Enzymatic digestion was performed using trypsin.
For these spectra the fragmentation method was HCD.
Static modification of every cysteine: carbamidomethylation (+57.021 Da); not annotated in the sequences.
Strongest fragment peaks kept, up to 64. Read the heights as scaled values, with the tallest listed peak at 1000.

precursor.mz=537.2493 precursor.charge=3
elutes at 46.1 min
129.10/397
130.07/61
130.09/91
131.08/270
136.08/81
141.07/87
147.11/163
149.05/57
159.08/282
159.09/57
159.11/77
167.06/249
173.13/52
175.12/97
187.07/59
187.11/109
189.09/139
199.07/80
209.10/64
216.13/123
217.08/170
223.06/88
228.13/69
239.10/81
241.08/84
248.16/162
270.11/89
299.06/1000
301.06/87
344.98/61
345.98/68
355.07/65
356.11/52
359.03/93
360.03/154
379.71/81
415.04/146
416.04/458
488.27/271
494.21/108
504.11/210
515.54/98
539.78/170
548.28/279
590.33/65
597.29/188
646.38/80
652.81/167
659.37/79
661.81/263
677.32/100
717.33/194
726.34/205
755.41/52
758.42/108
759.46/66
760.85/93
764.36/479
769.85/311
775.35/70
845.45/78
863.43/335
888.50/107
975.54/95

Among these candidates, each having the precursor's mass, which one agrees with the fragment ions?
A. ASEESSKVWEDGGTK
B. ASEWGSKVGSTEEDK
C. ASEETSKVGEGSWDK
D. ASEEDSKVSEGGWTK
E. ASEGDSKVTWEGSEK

Choice D (ASEEDSKVSEGGWTK). Matched fragment ions of the b and y series: 7 for A, 5 for B, 6 for C, 12 for D and 5 for E.

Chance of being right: 0.99
Interpreted peaks:
147.11	y1
248.16	y2
548.28	y5
677.32	y6
764.36	y7
863.43	y8
539.78	y10 2+
597.29	y11 2+
661.81	y12 2+
726.34	y13 2+
769.85	y14 2+
159.08	b2
129.10	y1-H2O
130.09	y1-NH3
652.81	y12-H2O 2+
717.33	y13-H2O 2+
760.85	y14-H2O 2+
141.07	b2-H2O
270.11	b3-H2O
131.08	a2
159.11	internal VS-CO
187.07	internal EG
187.11	internal VS
189.09	internal SE-CO
199.07	internal SE-H2O
216.13	internal SK
217.08	internal SE
159.09	Imm-W